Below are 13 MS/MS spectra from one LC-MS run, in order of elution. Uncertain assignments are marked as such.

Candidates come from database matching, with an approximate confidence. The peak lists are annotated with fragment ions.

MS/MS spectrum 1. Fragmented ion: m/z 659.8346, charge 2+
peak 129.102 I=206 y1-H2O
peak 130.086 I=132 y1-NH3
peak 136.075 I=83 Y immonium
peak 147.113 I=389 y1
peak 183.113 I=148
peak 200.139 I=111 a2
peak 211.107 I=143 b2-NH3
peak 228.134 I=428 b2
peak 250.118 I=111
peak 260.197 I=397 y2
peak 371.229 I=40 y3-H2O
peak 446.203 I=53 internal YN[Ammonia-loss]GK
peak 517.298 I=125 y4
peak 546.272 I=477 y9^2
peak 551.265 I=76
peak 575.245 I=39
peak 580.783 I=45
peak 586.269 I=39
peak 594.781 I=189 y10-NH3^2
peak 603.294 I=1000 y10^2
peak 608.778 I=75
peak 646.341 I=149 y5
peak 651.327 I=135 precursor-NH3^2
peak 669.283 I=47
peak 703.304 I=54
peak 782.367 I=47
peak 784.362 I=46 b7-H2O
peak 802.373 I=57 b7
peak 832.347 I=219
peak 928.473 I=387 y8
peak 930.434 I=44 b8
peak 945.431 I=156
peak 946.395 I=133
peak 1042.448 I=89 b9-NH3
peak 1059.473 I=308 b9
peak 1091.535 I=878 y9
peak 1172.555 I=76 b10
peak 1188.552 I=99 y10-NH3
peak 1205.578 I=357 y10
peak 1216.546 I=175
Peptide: INYN[Ammonia-loss]GKEQEIK, likely
Measured neutral mass: 1317.655 Da

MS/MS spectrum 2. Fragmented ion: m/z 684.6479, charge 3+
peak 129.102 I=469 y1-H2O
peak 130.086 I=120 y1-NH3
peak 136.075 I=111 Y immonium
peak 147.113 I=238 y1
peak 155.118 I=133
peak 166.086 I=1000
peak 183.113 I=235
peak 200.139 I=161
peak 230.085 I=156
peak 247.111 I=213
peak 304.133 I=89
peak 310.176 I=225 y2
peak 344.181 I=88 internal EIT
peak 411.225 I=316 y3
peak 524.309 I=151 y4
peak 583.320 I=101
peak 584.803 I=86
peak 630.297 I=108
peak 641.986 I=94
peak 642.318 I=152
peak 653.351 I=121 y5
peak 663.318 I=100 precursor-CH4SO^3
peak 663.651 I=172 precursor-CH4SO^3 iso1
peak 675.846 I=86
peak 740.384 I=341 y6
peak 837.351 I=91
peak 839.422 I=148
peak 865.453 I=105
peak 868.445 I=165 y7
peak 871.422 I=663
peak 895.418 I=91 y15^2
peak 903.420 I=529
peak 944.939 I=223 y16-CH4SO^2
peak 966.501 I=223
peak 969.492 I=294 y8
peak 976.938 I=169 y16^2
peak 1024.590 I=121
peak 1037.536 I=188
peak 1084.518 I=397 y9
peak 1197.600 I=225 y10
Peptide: VM[Dioxidation]GM[Oxidation]EMKLDTQSEITYK, possible / VM[Dioxidation]GMEM[Oxidation]KLDTQSEITYK, unlikely / VMGM[Dioxidation]EM[Oxidation]KLDTQSEITYK, unlikely
Same sequence; the site is what is uncertain.
Measured neutral mass: 2050.922 Da

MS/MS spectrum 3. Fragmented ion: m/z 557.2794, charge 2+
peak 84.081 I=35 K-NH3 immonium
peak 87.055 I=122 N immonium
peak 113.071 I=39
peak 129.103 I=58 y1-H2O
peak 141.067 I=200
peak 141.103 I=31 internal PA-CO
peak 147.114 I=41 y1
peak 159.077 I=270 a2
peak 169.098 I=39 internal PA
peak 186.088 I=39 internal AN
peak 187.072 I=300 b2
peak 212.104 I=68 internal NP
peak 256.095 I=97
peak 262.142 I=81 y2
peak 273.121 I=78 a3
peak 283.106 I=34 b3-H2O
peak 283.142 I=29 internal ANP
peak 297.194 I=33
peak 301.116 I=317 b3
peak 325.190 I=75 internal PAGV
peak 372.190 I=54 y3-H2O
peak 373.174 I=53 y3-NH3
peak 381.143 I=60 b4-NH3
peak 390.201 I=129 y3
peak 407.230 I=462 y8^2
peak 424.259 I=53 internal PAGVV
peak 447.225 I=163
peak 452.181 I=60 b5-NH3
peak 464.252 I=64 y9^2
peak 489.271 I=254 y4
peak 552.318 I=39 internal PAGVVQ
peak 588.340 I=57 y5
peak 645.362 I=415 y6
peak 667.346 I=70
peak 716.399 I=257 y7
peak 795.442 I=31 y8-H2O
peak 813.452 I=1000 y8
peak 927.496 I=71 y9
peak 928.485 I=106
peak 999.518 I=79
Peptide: N[Deamidated]ANPAGVVQDK, likely
Measured neutral mass: 1112.544 Da

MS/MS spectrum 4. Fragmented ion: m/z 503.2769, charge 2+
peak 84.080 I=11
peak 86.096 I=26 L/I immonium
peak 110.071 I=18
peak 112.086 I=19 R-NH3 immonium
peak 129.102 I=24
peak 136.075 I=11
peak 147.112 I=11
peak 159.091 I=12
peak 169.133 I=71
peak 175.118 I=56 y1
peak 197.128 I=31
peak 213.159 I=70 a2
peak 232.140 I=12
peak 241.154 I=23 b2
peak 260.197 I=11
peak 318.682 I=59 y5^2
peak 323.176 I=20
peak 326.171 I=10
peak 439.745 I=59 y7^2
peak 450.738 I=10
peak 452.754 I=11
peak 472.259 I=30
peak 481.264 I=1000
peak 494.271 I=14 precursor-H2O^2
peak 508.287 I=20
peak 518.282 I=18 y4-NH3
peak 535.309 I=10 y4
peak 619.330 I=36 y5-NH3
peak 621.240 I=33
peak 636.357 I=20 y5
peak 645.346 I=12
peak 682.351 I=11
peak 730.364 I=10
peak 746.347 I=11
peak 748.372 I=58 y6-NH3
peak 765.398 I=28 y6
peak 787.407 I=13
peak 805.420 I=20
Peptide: [Delta:H(2)C(2)]-TLETGFRR, probable
Bond coverage: 5 of 7
Protein match: Small ribosomal subunit protein bS6 (rpsF, A0A0H5BL28)
Species: Prevotella intermedia
Measured neutral mass: 1004.539 Da

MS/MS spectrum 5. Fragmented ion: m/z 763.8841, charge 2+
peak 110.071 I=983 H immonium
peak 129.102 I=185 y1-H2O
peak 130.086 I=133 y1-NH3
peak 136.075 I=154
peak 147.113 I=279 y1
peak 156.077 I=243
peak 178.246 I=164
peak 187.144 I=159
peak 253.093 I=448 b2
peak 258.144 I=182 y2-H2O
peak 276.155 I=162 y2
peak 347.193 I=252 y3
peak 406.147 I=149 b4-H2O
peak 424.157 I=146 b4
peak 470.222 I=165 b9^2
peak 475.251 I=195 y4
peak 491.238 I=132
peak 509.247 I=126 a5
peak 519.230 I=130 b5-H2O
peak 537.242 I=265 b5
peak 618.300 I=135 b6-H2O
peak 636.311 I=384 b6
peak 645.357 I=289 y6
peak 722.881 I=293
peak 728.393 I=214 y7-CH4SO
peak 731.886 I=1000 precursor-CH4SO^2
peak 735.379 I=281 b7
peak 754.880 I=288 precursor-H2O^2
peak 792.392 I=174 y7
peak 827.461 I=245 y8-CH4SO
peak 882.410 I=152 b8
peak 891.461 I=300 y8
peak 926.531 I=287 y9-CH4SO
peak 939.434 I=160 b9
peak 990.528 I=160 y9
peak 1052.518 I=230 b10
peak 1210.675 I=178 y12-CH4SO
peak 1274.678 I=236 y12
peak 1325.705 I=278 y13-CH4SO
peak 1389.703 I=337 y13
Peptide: HN[Deamidated]GNIVVM[Oxidation]GLQAEK, confident
Elemental formula: C64H107N19O22S
Bond coverage: 12 of 13
Measured neutral mass: 1525.754 Da

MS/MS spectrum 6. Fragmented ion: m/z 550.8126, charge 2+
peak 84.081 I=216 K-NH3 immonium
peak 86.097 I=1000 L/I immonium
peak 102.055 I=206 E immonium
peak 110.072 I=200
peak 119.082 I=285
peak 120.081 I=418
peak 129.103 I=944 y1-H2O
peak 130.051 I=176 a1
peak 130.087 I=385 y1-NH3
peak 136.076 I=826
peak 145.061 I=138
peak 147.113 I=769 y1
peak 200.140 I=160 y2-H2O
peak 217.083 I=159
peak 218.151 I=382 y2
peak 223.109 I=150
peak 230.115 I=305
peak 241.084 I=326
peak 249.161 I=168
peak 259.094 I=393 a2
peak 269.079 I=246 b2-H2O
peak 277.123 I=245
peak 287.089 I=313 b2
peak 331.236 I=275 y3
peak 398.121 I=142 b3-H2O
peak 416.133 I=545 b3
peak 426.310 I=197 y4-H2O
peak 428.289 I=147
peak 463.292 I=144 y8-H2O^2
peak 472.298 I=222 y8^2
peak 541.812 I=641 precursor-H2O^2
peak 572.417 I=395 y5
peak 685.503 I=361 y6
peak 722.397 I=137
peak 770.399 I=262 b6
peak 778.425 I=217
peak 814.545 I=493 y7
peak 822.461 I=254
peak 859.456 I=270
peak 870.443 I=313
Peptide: [Acetyl]-DEEIKLIAK, probable
Elemental formula: C49H85N11O17
Bond coverage: 7 of 8
Measured neutral mass: 1099.611 Da

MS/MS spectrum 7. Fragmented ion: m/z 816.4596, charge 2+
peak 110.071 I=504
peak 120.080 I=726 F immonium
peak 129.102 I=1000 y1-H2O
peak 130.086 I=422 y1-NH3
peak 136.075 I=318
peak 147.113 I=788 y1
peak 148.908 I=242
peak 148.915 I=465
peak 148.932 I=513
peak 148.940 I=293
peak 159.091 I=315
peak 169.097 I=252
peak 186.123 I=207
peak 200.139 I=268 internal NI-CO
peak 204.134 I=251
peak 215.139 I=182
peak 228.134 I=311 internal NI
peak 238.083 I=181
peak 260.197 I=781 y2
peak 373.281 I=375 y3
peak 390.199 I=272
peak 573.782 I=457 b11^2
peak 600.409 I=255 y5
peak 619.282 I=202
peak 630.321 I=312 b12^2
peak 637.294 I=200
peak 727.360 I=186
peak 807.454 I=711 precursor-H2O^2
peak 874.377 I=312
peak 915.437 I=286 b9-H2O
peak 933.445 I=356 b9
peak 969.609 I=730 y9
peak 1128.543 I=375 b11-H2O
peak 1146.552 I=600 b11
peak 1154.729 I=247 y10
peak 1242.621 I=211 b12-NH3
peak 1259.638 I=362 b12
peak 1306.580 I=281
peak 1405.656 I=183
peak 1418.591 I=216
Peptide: EGSGFK[Carbamidomethyl]GNVVNIILK, likely
Measured neutral mass: 1630.905 Da

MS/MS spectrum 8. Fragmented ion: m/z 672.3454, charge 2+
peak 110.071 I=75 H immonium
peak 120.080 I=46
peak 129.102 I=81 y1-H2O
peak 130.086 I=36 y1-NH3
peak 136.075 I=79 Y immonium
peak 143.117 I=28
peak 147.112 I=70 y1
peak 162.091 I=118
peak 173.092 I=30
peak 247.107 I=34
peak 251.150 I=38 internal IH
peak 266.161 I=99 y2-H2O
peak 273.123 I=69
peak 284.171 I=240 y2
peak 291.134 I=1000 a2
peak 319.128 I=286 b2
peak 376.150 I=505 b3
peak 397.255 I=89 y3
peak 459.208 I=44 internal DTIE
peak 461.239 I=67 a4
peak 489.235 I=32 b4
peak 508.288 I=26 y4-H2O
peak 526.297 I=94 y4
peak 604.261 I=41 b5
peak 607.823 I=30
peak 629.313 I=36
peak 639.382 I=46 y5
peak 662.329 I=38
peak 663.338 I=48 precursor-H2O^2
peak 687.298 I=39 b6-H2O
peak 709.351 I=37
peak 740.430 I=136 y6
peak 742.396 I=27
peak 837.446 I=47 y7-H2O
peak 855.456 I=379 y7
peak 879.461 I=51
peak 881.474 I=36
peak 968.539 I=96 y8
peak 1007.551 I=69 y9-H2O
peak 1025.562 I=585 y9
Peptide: [Delta:H(2)C(2)]-EYGIDTIEIHK, probable
Bond coverage: 9 of 10
Protein match: Adenine phosphoribosyltransferase (apt, A0A0S3UK52)
Species: Prevotella intermedia
Measured neutral mass: 1342.676 Da

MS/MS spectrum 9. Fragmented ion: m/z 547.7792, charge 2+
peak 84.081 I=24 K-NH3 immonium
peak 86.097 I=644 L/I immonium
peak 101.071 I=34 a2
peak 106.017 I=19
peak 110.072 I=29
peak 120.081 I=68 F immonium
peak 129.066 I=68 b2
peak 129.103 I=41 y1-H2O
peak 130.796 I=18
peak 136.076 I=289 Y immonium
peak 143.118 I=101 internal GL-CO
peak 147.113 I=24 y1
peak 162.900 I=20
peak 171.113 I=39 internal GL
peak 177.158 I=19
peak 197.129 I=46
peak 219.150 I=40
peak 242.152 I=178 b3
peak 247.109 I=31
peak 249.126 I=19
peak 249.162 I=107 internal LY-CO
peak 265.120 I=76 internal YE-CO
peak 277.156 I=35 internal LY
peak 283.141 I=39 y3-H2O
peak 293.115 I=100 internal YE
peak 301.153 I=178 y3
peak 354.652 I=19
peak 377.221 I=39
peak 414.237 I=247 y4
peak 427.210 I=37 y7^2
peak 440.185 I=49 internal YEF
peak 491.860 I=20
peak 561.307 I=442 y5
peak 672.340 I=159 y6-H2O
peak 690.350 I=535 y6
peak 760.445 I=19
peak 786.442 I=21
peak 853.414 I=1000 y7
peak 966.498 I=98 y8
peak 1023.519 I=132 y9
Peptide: AGLYEFLN[Ammonia-loss]GK, likely
Measured neutral mass: 1093.544 Da

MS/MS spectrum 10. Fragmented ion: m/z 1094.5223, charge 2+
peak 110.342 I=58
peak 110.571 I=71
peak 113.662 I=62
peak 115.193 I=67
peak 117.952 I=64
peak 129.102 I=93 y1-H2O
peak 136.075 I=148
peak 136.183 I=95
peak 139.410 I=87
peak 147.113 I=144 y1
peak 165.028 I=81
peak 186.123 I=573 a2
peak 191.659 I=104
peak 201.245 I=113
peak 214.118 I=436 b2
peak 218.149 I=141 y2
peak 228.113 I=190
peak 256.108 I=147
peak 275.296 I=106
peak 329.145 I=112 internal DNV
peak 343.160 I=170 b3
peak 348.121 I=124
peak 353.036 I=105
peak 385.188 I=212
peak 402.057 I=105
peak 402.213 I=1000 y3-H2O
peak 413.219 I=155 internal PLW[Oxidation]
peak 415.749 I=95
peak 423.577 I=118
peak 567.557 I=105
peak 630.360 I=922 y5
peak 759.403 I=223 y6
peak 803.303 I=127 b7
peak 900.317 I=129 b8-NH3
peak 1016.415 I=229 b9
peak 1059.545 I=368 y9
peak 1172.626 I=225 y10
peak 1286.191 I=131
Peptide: NVETDEDNVINSVEPLW[Oxidation]AK, likely / NVETDEDNVINSVEP[Oxidation]LWAK, unlikely
Same sequence; the site is what is uncertain.
Measured neutral mass: 2187.030 Da

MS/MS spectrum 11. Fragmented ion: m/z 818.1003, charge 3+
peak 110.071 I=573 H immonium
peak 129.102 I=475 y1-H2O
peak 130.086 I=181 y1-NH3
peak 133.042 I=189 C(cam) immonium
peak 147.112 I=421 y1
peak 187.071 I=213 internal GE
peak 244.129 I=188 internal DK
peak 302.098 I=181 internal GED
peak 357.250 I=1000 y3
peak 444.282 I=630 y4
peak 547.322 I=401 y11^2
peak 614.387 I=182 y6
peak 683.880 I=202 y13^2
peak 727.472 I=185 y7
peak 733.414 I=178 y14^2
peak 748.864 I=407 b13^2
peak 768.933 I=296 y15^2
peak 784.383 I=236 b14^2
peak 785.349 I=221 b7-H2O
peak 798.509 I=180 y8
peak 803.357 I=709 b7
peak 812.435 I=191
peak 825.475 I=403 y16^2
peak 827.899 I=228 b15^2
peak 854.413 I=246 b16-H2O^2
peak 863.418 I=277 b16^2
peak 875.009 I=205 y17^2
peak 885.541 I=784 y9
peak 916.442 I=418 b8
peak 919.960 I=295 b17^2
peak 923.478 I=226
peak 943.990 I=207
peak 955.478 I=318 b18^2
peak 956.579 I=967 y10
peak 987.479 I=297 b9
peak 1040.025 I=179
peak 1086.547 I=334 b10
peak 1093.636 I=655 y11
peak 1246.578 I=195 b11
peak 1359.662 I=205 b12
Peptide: [Glu->pyro-Glu]-EYGEDKVIAVC[Carbamidomethyl]IHASALAVSPLK, possible
Measured neutral mass: 2451.279 Da

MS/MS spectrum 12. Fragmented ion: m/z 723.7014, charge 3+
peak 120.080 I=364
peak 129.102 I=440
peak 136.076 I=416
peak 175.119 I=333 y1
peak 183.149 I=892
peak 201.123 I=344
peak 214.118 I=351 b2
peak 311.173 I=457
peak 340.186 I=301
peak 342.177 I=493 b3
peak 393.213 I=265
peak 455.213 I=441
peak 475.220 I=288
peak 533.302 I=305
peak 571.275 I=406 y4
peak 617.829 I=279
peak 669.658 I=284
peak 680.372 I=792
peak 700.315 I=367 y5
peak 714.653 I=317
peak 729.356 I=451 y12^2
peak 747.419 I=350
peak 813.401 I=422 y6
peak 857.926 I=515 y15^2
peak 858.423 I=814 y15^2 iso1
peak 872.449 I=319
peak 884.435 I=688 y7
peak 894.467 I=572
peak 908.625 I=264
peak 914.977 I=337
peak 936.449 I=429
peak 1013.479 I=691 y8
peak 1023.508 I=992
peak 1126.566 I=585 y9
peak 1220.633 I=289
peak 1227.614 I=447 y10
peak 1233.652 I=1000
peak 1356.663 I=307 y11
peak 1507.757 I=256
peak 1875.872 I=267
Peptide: VNQIGSLTETLEAIEMAH[Carbamidomethyl]R, likely
Measured neutral mass: 2168.082 Da

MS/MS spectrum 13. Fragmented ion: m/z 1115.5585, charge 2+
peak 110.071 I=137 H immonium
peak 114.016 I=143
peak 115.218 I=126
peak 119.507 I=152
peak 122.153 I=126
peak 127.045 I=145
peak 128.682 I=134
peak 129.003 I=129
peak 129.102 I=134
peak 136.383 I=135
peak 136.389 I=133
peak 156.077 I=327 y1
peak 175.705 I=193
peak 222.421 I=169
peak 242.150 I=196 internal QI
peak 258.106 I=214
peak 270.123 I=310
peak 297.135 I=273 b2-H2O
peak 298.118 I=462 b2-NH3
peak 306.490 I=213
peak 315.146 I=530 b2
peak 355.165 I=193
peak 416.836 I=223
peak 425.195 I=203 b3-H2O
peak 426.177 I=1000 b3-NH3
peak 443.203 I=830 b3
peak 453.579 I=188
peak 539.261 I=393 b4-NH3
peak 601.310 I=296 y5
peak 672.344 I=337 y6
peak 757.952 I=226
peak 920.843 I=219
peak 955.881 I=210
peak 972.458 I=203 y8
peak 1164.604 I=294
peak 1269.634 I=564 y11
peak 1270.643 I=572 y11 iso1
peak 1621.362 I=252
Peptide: QWQIYIEPSINWAFLGQH, probable
Elemental formula: C107H148N26O27
Bond coverage: 7 of 17
Measured neutral mass: 2229.102 Da

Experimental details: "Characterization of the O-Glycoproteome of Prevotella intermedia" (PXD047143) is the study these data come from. Sample: Prevotella intermedia ATCC 25611 = DSM 20706. The protease here was trypsin. MS used: Orbitrap Fusion Lumos.